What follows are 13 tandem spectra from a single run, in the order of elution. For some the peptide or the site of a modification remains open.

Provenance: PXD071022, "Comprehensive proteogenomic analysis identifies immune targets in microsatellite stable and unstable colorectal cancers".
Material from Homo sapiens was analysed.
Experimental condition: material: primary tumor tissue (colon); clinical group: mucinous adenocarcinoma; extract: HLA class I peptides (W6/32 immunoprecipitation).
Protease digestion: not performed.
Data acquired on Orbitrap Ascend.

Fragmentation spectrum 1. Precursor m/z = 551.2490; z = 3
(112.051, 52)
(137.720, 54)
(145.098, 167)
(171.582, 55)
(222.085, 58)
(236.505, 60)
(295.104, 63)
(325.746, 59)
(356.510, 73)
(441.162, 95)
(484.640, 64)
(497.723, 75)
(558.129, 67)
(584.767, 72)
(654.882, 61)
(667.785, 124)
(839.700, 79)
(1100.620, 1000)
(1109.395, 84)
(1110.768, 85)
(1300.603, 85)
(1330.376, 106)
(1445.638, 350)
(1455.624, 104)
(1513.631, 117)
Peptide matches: unknown

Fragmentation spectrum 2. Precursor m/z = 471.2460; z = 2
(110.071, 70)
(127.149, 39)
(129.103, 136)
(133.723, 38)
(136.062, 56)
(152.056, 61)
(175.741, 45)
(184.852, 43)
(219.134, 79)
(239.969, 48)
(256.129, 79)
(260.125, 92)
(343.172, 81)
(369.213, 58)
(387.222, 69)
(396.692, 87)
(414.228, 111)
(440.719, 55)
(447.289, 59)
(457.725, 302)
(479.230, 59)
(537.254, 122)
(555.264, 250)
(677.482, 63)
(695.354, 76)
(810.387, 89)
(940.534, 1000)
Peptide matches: no reliable match

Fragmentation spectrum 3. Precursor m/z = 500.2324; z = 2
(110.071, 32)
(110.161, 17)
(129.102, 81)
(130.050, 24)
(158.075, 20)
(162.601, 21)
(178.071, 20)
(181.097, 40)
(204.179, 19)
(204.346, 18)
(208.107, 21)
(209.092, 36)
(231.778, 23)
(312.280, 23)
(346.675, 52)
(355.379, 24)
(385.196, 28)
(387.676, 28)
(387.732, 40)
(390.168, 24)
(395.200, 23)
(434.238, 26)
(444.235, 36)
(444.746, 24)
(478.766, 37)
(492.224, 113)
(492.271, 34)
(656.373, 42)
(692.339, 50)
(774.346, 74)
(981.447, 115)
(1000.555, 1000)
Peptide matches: unidentified

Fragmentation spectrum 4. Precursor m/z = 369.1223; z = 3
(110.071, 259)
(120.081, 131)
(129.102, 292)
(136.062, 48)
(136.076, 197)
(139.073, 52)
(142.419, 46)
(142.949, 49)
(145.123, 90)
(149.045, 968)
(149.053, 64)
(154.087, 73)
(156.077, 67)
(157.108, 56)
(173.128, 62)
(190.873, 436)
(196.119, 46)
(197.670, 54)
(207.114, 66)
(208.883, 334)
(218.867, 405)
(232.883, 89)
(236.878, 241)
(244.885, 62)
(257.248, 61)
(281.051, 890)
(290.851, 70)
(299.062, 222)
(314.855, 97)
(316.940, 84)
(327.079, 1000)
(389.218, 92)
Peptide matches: unidentified

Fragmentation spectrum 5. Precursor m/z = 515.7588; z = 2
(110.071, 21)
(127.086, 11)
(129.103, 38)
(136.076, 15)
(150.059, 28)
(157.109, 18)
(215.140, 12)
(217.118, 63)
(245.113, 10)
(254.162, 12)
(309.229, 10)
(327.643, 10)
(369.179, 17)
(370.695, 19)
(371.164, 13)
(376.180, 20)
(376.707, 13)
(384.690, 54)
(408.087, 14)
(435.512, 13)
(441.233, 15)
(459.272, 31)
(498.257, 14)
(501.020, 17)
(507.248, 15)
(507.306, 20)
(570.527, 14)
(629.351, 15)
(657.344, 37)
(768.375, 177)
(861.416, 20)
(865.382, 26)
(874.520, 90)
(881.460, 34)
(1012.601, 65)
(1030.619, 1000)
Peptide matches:
* RPQGSNQLM 60%
Matched peaks:
(110.071, 21) = n/a
(127.086, 11) = n/a
(129.103, 38) = n/a
(136.076, 15) = n/a
(150.059, 28) = y1
(157.109, 18) = n/a
(215.140, 12) = n/a
(217.118, 63) = n/a
(245.113, 10) = n/a
(254.162, 12) = b2
(309.229, 10) = n/a
(327.643, 10) = n/a
(369.179, 17) = n/a
(370.695, 19) = n/a
(371.164, 13) = n/a
(376.180, 20) = b7-NH3^2
(376.707, 13) = n/a
(384.690, 54) = b7^2
(408.087, 14) = n/a
(435.512, 13) = n/a
(441.233, 15) = b8^2
(459.272, 31) = n/a
(498.257, 14) = n/a
(501.020, 17) = n/a
(507.248, 15) = parent-NH3^2
(507.306, 20) = n/a
(570.527, 14) = n/a
(629.351, 15) = n/a
(657.344, 37) = n/a
(768.375, 177) = b7
(861.416, 20) = n/a
(865.382, 26) = n/a
(874.520, 90) = n/a
(881.460, 34) = b8
(1012.601, 65) = n/a
(1030.619, 1000) = n/a

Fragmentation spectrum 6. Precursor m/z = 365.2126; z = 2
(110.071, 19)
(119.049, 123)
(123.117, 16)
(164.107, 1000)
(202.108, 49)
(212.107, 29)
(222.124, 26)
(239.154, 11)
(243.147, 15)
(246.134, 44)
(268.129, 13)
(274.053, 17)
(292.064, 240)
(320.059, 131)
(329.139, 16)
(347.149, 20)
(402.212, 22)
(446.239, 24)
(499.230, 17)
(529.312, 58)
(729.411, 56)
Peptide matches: unidentified

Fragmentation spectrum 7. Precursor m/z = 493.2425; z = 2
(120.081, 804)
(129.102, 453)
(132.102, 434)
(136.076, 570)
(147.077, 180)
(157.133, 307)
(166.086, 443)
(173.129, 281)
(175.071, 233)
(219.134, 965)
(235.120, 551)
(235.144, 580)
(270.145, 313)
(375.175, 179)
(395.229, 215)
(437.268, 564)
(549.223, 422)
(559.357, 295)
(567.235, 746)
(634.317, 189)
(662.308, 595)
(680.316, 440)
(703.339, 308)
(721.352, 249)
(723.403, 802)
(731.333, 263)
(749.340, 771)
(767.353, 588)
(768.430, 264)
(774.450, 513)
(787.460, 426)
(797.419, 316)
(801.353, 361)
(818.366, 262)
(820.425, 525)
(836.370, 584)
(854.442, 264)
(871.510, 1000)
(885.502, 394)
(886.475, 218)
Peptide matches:
* HPMNSISSL 95%
Matched peaks:
(120.081, 804) = n/a
(129.102, 453) = n/a
(132.102, 434) = y1
(136.076, 570) = n/a
(147.077, 180) = n/a
(157.133, 307) = n/a
(166.086, 443) = n/a
(173.129, 281) = n/a
(175.071, 233) = n/a
(219.134, 965) = y2
(235.120, 551) = b2
(235.144, 580) = n/a
(270.145, 313) = n/a
(375.175, 179) = b7-H2O^2
(395.229, 215) = n/a
(437.268, 564) = n/a
(549.223, 422) = b5-H2O
(559.357, 295) = n/a
(567.235, 746) = b5
(634.317, 189) = n/a
(662.308, 595) = b6-H2O
(680.316, 440) = b6
(703.339, 308) = n/a
(721.352, 249) = n/a
(723.403, 802) = n/a
(731.333, 263) = n/a
(749.340, 771) = b7-H2O
(767.353, 588) = b7
(768.430, 264) = n/a
(774.450, 513) = n/a
(787.460, 426) = n/a
(797.419, 316) = n/a
(801.353, 361) = n/a
(818.366, 262) = n/a
(820.425, 525) = n/a
(836.370, 584) = b8-H2O
(854.442, 264) = n/a
(871.510, 1000) = n/a
(885.502, 394) = n/a
(886.475, 218) = n/a

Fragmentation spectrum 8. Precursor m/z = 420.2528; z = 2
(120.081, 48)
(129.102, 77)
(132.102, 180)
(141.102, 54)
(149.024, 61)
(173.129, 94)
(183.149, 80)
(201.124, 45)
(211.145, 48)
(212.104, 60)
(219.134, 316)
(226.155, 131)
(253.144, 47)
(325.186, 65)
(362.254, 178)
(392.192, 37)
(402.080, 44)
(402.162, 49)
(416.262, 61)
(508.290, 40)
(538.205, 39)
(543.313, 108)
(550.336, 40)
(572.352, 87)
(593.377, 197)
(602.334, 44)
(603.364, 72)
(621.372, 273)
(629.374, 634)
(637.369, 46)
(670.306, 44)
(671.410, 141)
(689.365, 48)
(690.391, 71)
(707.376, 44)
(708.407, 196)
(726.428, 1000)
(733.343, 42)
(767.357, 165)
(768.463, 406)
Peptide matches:
* APKPGGLSL 98%
Matched peaks:
(120.081, 48) = n/a
(129.102, 77) = n/a
(132.102, 180) = y1
(141.102, 54) = a2
(149.024, 61) = n/a
(173.129, 94) = n/a
(183.149, 80) = n/a
(201.124, 45) = y2-H2O
(211.145, 48) = n/a
(212.104, 60) = int. PGG
(219.134, 316) = y2
(226.155, 131) = n/a
(253.144, 47) = n/a
(325.186, 65) = int. PGGL
(362.254, 178) = n/a
(392.192, 37) = n/a
(402.080, 44) = n/a
(402.162, 49) = n/a
(416.262, 61) = n/a
(508.290, 40) = b6
(538.205, 39) = n/a
(543.313, 108) = y6
(550.336, 40) = int. PKPGGL
(572.352, 87) = n/a
(593.377, 197) = a7
(602.334, 44) = n/a
(603.364, 72) = b7-H2O
(621.372, 273) = b7
(629.374, 634) = n/a
(637.369, 46) = n/a
(670.306, 44) = n/a
(671.410, 141) = y7
(689.365, 48) = n/a
(690.391, 71) = b8-H2O
(707.376, 44) = n/a
(708.407, 196) = b8
(726.428, 1000) = n/a
(733.343, 42) = n/a
(767.357, 165) = n/a
(768.463, 406) = y8

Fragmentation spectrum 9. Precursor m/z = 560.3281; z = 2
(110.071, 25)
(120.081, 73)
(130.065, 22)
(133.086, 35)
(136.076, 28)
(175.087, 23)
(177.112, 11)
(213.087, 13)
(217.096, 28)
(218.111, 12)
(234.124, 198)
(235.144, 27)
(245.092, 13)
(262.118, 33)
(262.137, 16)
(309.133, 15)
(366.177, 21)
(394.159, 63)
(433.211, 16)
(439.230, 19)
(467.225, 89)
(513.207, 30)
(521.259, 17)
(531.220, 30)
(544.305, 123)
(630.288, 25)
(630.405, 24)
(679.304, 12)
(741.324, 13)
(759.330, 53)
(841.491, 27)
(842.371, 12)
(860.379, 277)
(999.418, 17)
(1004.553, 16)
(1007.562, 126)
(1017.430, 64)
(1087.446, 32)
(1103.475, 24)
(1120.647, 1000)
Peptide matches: not identified
A peptide near this m/z would explain some peaks: NFTEVHPDY (2+), giving b2 262.118, y3 394.159, y4 531.220, y5 630.288, y6 759.330, y7 860.379

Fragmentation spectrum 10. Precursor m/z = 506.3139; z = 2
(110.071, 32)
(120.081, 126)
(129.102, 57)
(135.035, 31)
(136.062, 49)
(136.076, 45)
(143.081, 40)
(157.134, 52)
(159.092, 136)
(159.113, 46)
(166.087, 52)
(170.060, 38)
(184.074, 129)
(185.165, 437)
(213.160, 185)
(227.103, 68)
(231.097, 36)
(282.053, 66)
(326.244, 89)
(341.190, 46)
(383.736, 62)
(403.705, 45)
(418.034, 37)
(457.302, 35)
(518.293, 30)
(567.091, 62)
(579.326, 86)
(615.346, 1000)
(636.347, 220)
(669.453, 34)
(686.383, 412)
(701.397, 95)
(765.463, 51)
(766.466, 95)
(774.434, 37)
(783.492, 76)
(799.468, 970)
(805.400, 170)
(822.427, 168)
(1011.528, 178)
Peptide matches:
* LVLAPTREL 95%
Matched peaks:
(110.071, 32) = n/a
(120.081, 126) = n/a
(129.102, 57) = n/a
(135.035, 31) = n/a
(136.062, 49) = n/a
(136.076, 45) = n/a
(143.081, 40) = n/a
(157.134, 52) = n/a
(159.092, 136) = n/a
(159.113, 46) = n/a
(166.087, 52) = n/a
(170.060, 38) = n/a
(184.074, 129) = n/a
(185.165, 437) = a2
(213.160, 185) = b2
(227.103, 68) = n/a
(231.097, 36) = n/a
(282.053, 66) = n/a
(326.244, 89) = b3
(341.190, 46) = n/a
(383.736, 62) = n/a
(403.705, 45) = n/a
(418.034, 37) = n/a
(457.302, 35) = n/a
(518.293, 30) = y4
(567.091, 62) = n/a
(579.326, 86) = n/a
(615.346, 1000) = y5
(636.347, 220) = n/a
(669.453, 34) = n/a
(686.383, 412) = y6
(701.397, 95) = n/a
(765.463, 51) = n/a
(766.466, 95) = n/a
(774.434, 37) = n/a
(783.492, 76) = n/a
(799.468, 970) = y7
(805.400, 170) = n/a
(822.427, 168) = n/a
(1011.528, 178) = n/a

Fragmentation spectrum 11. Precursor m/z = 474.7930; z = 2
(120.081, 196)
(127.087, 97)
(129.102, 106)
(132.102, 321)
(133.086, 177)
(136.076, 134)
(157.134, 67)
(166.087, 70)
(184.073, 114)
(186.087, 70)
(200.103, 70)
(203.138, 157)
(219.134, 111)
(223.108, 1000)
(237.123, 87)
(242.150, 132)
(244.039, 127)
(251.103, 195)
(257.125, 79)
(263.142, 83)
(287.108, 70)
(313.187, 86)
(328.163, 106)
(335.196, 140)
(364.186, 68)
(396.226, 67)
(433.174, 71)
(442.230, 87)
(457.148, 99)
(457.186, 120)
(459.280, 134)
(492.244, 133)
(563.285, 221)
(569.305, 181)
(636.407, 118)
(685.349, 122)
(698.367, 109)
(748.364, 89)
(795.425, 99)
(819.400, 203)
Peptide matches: no confident match
A peptide near this m/z would explain some peaks: SYLQAANAL (2+), giving y1 132.102, y2 203.138, b2 251.103, b3 364.186, b4 492.244, b5 563.285, b7 748.364, b8 819.400

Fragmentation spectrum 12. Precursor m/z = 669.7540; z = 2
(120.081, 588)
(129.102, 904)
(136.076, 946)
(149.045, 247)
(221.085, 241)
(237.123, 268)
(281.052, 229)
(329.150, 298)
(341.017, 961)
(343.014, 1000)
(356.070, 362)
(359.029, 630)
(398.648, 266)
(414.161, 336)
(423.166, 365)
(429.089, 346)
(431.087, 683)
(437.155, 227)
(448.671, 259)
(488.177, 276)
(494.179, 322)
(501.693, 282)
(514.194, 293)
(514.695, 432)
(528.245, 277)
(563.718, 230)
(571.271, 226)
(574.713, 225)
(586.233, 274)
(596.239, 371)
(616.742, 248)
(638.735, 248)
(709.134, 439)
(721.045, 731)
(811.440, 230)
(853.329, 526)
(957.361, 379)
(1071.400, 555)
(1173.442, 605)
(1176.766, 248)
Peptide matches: no reliable match

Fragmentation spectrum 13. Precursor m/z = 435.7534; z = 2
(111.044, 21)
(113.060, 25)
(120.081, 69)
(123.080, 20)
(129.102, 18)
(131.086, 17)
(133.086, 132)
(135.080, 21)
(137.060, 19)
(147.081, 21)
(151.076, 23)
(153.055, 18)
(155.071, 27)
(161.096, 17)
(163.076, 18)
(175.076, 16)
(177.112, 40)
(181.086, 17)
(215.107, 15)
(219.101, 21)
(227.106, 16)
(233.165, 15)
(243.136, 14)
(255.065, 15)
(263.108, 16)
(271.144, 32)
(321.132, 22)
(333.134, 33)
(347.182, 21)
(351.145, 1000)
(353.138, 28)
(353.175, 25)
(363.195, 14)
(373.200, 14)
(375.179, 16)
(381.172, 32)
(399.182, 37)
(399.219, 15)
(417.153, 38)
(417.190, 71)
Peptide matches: no reliable match